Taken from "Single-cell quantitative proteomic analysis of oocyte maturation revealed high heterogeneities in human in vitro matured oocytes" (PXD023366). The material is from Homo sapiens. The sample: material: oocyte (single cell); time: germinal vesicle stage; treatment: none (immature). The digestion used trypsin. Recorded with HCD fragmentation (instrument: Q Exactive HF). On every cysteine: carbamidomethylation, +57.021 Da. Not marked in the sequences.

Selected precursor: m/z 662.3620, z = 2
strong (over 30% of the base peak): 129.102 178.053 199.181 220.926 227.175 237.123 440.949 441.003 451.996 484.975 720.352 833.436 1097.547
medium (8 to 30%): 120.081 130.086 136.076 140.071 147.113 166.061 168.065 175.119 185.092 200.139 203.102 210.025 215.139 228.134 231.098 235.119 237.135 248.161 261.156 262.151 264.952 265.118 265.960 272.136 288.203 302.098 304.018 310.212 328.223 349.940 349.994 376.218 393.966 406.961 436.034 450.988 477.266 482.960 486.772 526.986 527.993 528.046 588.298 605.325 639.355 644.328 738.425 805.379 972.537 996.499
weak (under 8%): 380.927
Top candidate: LITYLDQTTQK
Match probability: 99%
Other possibilities: n/a
Formula: C59H98N14O20; Calculated mass: 1322.7082 Da; Precursor mass error: +1.0 ppm; Matched intensity: 38%; Bonds covered: 8 of 10; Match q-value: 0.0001; Protein match: Cullin-4B (CUL4B, Q13620); Protein positions: 428-438; Species: Homo sapiens
Matched peaks: {"y1": 147.11, "y3": 376.22, "y4": 477.27, "y5": 605.33, "y6": 720.35, "y7": 833.44, "y8": 996.50, "y9": 1097.55, "b2": 227.18, "b3": 328.22, "y1-H2O": 129.10, "y1-NH3": 130.09, "y5-NH3": 588.30, "b3-H2O": 310.21, "a2": 199.18, "imm. Y": 136.08}